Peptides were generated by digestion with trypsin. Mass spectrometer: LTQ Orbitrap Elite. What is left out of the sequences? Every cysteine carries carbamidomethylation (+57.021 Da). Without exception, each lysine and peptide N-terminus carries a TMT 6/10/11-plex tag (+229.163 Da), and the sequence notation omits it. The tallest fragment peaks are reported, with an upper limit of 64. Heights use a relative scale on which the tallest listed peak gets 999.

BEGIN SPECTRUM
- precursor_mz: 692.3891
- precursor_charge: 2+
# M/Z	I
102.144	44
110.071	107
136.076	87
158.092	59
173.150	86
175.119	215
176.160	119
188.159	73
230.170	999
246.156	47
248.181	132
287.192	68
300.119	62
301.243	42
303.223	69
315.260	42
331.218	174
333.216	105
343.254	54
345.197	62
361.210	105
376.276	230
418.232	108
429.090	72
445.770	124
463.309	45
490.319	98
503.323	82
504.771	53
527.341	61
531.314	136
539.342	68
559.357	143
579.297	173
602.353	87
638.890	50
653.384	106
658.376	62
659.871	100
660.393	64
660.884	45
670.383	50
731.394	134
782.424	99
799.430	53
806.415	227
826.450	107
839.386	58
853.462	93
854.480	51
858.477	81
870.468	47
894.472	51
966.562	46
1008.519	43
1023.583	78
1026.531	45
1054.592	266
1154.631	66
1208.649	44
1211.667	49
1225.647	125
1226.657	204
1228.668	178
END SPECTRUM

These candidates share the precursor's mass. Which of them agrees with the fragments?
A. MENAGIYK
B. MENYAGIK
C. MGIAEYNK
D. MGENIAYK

C; MGIAEYNK. b and y ions matched to peaks: 5 for A, 4 for B, 12 for C and 7 for D.

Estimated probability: 0.99
Peak labels: 136.076 = Imm-Y, 230.170 = cleaved tag, 333.216 = a1, 361.210 = b1, 376.276 = y1, 418.232 = b2, 490.319 = y2, 503.323 = a3, 531.314 = b3, 602.353 = b4, 653.384 = y3, 731.394 = b5, 782.424 = y4, 853.462 = y5, 894.472 = b6, 1023.583 = y7